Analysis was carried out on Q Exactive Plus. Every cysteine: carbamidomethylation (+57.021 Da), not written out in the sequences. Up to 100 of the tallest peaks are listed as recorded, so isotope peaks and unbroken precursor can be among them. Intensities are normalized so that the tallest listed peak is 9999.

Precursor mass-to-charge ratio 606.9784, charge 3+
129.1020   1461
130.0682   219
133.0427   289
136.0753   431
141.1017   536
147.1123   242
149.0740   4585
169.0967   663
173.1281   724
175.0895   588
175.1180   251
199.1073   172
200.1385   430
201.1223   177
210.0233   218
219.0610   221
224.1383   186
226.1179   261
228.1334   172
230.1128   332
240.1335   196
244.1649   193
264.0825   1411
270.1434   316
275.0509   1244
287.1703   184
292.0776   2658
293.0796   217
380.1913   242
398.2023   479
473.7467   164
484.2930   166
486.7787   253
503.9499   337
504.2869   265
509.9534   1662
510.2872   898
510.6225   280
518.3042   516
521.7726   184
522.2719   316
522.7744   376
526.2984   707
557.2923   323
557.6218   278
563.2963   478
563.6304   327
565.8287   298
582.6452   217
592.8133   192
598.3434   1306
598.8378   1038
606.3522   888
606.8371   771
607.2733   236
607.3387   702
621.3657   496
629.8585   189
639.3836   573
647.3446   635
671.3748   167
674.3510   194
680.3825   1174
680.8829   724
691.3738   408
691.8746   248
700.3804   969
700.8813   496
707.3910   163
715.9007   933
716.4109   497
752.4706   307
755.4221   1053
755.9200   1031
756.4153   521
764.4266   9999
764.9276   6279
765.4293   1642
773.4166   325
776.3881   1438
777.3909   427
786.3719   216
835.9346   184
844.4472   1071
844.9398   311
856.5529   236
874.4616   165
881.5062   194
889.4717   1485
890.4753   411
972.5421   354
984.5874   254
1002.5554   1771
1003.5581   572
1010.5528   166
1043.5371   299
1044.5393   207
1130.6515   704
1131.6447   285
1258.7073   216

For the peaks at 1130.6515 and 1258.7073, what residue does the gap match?
For a gap of 128.0558, the match is glutamine (Q), with residue mass 128.0586.

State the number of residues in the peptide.
15 residues long.

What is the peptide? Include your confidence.
MCPATQKLIEESQRK, confident, 99%

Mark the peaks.
147.1123,y1
518.3042,y4
647.3446,y5
776.3881,y6
889.4717,y7
1002.5554,y8
1130.6515,y9
565.8287,y9^2
1258.7073,y10
629.8585,y10^2
680.3825,y11^2
715.9007,y12^2
764.4266,y13^2
509.9534,y13^3
844.4472,y14^2
563.2963,y14^3
292.0776,b2
1043.5371,b9
522.2719,b9^2
129.1020,y1-H2O
671.3748,y11-H2O^2
707.3910,y12-NH3^2
755.4221,y13-H2O^2
835.9346,y14-NH3^2
264.0825,a2
141.1017,internal PA-CO
169.0967,internal PA
230.1128,internal TQ
270.1434,internal PAT
398.2023,internal PATQ
526.2984,internal PATQK
639.3836,internal PATQKL
133.0427,immonium C(cam)
293.0796,b2+i
510.2872,y13^3+i
510.6225,y13^3+2i
522.7744,b9^2+i
563.6304,y14^3+i
680.8829,y11^2+i
716.4109,y12^2+i
755.9200,y13-H2O^2+i
756.4153,y13-H2O^2+2i
764.9276,y13^2+i
765.4293,y13^2+2i
777.3909,y6+i
844.9398,y14^2+i
890.4753,y7+i
1003.5581,y8+i
1044.5393,b9+i
1131.6447,y9+i